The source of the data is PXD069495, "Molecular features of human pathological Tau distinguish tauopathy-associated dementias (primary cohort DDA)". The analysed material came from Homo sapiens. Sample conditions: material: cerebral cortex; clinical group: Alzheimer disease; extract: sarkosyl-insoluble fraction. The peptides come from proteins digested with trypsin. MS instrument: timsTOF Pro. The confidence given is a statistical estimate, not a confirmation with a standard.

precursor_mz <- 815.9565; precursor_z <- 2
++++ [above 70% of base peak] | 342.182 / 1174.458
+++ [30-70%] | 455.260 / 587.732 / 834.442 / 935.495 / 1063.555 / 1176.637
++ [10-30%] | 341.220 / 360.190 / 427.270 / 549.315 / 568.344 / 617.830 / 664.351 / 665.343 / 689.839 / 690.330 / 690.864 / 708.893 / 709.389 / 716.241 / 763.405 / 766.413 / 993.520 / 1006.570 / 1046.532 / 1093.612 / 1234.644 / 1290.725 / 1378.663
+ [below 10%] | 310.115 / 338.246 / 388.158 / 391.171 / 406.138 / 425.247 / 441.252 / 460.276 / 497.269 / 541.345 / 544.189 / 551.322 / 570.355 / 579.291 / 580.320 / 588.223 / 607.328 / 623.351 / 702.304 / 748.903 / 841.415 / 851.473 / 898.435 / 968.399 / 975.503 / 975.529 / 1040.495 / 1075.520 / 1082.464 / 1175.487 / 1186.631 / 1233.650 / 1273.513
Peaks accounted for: 341.22: int(NII), 342.18: b3, 455.26: b4, 549.32: y4, 551.32: b5-NH3, 568.34: b5, 580.32: y10-NH3++, 664.35: y5, 763.41: y6, 766.41: y13++, 834.44: y7, 851.47: b8-NH3, 935.50: y8, 1046.53: y9-NH3, 1063.56: y9, 1176.64: y10
Possible identities:
#1 VQNIIQTAVDQFVR	very strong
Formula: C72H119N21O22
Mass error: +8.9 ppm
Share of listed intensity explained: 40%
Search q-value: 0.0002
From protein: A-kinase anchor protein 12 (AKAP12, Q02952)
Position in protein: 1550-1563
Measured neutral mass: 1629.898 Da
Specificity: one end was not made by the enzyme
Stretches of unproven order: Q2-N3, Q11-R14